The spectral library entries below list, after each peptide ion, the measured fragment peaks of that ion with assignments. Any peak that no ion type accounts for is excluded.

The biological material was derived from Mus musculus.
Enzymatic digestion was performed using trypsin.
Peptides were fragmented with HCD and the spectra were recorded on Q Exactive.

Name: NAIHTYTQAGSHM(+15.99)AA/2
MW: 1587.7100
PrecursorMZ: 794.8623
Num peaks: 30
110.072 96 H immonium
158.093 24 a2
186.088 60 b2
239.115 18 HT internal
299.172 54 b3
308.128 31 y3
436.232 57 b4
445.189 26 y4
537.280 36 b5
589.241 24 y6
613.784 32 y12-CH4SO^2+
632.296 22 b12-H2O^2+
636.779 24 y12-H2O^2+
641.305 46 b12^2+
645.782 78 y12^2+
660.279 22 y7
702.326 36 y13^2+
714.823 55 b13^2+
750.340 36 b14^2+
762.865 100 prec-CH4SO^2+
785.858 54 prec-H2O^2+
786.356 59 prec-NH3^2+
889.384 21 y9
988.453 19 y10-CH4SO
1000.479 26 b9
1052.448 31 y10
1089.497 31 y11-CH4SO
1153.498 62 y11
1226.561 17 y12-CH4SO
1290.560 49 y12
How sure: very strong

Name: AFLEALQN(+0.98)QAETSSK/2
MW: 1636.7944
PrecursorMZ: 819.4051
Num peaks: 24
120.081 100 F immonium
129.103 53 y1-H2O
130.087 30 y1-NH3
147.113 31 y1
191.117 35 a2
219.113 82 b2
243.134 39 LE internal
314.172 43 LEA internal
321.178 16 y3
332.197 39 b3
422.226 17 y4
461.238 15 b4
532.275 40 b5
551.269 18 y5
622.304 11 y6
645.361 15 b6
750.364 13 y7
865.397 64 y8
976.426 35 y9-NH3
993.451 97 y9
1106.540 86 y10
1177.568 96 y11
1306.615 37 y12
1419.696 12 y13
How sure: strong